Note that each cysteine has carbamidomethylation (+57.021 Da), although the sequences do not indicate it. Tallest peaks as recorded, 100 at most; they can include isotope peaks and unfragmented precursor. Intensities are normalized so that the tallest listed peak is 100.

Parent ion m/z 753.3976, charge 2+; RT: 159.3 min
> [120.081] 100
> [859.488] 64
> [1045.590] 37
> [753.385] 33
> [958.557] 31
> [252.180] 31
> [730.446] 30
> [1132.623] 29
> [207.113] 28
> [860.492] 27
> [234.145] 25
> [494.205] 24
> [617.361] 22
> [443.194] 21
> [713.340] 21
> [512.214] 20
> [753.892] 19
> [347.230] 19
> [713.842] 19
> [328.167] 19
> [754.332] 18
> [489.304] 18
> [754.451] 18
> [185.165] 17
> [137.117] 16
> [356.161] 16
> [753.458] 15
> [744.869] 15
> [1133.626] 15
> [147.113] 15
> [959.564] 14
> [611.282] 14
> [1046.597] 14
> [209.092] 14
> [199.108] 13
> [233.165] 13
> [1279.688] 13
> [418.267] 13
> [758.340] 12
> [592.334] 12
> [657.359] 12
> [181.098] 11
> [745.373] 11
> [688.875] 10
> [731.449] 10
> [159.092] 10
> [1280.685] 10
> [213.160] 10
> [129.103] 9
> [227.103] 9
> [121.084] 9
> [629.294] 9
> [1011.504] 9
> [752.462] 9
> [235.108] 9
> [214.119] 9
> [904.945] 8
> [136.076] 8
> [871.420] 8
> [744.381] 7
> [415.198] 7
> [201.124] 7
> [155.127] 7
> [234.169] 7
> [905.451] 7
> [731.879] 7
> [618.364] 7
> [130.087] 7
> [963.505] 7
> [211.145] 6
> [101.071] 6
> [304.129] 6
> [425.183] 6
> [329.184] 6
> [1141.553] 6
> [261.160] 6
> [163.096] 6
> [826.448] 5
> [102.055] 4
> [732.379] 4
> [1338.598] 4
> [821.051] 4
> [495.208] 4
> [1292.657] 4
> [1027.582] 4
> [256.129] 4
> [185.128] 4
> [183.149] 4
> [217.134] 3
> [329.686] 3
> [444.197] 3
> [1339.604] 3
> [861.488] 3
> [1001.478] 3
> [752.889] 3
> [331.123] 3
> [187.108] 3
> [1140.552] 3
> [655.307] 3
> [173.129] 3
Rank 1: EPFSSVEIQAALSK
Confidence: 0.99
PTMs: none
Elemental formula: C67H108N16O23
Mass error: +2.2 ppm
Explained intensity: 56%
Source protein: DNA replication licensing factor MCM3 (MCM3, P25205)
Position in protein: 778-791
Taxon: Homo sapiens
Measured neutral mass: 1504.781 Da
Peak labels:
mz,ion
101.07,imm. Q
102.06,a1
120.08,imm. F
121.08,imm. F isotope
129.10,y1-H2O
130.09,y1-NH3
147.11,y1
173.13,internal LS-CO
185.13,internal AL
187.11,internal SV
199.11,a2
201.12,internal LS
207.11,internal FS-CO
209.09,b2-H2O
227.10,b2
234.15,y2
235.11,internal FS
347.23,y3
356.16,b3-H2O
418.27,y4
443.19,b4-H2O
444.20,b4-H2O isotope
489.30,y5
617.36,y6
618.36,y6 isotope
629.29,b6-H2O
688.88,y13++
730.45,y7
731.45,y7 isotope
758.34,b7-H2O
859.49,y8
860.49,y8 isotope
861.49,y8 2nd isotope
871.42,b8-H2O
958.56,y9
959.56,y9 isotope
1027.58,y10-H2O
1045.59,y10
1046.60,y10 isotope
1132.62,y11
1133.63,y11 isotope
1141.55,b11-H2O
1279.69,y12
1280.69,y12 isotope

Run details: This one is from Homo sapiens. Sample details: material: cells; strain: 143B.TK- and its rho0 derivative (mixed); method: SILAC labelling, Q Exactive; silac mix: rho0 cells versus parental 143B.TK- cells. Frag. method: HCD.